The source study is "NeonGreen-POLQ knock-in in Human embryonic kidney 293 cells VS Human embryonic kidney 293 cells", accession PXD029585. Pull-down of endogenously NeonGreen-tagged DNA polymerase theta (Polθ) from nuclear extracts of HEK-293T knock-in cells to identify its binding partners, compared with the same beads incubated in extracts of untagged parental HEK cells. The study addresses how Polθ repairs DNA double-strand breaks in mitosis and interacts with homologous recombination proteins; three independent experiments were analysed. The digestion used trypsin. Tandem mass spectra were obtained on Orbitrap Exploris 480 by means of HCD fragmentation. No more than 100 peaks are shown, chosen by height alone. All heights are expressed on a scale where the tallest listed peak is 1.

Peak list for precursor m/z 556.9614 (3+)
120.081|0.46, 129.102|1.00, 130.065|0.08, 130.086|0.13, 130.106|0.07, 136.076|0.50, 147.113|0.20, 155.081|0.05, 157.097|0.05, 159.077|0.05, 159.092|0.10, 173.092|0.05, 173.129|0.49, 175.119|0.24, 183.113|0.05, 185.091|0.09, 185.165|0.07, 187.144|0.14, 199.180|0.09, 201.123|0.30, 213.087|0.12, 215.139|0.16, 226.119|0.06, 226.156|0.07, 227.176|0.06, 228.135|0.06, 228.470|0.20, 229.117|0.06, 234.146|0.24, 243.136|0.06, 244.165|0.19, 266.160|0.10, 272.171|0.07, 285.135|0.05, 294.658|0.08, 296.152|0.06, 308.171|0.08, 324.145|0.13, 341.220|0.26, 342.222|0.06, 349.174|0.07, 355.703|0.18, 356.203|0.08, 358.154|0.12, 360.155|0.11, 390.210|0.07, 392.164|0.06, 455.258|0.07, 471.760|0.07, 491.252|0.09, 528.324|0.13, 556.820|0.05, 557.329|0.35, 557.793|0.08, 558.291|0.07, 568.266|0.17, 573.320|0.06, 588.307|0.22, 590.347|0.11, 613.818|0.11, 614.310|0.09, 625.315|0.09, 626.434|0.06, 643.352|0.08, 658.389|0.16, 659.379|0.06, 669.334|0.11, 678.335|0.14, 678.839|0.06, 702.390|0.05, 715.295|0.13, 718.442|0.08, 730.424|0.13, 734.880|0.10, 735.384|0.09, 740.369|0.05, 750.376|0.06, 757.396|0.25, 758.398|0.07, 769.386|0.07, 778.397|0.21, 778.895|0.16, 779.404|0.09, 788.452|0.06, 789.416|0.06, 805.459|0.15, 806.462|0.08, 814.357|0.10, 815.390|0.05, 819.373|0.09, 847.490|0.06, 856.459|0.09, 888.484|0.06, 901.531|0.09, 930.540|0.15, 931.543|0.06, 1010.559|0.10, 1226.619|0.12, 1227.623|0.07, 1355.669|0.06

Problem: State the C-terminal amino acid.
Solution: Lysine [K].

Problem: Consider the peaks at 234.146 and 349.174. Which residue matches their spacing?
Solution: The observed gap, 115.028, agrees with the residue mass of aspartate (D), 115.027.

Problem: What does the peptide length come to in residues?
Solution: A total of 14 residues.

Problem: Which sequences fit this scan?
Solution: {"ISLESEYEKIKDSK": "99%"}

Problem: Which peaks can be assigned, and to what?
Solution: y(1)-H2O = 129.102, Imm-Y = 136.076, a(2) = 173.129, b(2) = 201.123, y(2) = 234.146, b(10)-NH3(2+) = 588.307, y(13)(2+) = 778.397, y(1) = 147.113, y(13)(2+) isotope = 778.895, y(11)(2+) = 678.335, y(1)-NH3 = 130.086, y(10) = 1226.619, y(5) = 590.347, y(11)-H2O(2+) = 669.334, y(10)(2+) = 613.818, y(8) = 1010.559, y(12)(2+) = 734.880, y(12)(2+) isotope = 735.384, y(13)(2+) 2nd isotope = 779.404, y(6) = 718.442, y(13)-H2O(2+) = 769.386, y(3) = 349.174, y(10) isotope = 1227.623, y(1)-H2O isotope = 130.106, y(7) = 847.490, y(11)(2+) isotope = 678.839, y(11) = 1355.669, y(5)-NH3 = 573.320, b(2)-H2O = 183.113

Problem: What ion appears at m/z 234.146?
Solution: Ion y(2) is the peak at m/z 234.146: the last 2 residues (SK), charge 1+.

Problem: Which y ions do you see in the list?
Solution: y1, y2, y3, y5, y6, y7, y8, y10, y11, y12 and y13.